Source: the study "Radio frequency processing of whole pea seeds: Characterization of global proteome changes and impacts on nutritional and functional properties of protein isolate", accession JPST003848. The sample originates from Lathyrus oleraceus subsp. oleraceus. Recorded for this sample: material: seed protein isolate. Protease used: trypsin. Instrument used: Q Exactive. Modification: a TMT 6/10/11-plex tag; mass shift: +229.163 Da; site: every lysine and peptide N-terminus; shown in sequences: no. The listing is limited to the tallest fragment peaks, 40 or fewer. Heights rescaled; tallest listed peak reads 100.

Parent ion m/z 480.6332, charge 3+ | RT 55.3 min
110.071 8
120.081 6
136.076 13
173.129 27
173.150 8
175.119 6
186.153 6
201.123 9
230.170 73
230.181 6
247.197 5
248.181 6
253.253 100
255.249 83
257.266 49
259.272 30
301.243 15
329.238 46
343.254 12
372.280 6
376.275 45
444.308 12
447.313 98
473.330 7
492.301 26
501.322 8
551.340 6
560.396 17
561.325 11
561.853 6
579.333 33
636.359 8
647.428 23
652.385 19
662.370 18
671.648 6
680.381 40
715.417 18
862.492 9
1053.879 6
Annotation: 136.08 is imm(Y), 173.13 is internal IS-CO, 201.12 is internal IS, 230.17 is cleaved tag, 301.24 is a1, 329.24 is b1, 376.28 is y1, 447.31 is y2, 492.30 is b2, 551.34 is a3, 560.40 is y3, 561.33 is b3-H2O, 579.33 is b3, 647.43 is y4, 652.39 is a4, 662.37 is b4-H2O, 680.38 is b4, 862.49 is b6-H2O
Assignment: VYSTISLAK
ID confidence: confident
PTMs: only the fixed ones
Formula: C61[13C]8H116N12[15N]2O18
Calculated monoisotopic mass: 1438.8801 Da
Precursor mass error: -1.6 ppm
Share of listed intensity explained: 57%
Cleavages seen: 8 of 8
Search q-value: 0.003
Species: Pisum sativum
Observed mass: 1438.878 Da
Order not fixed by the main ion series: none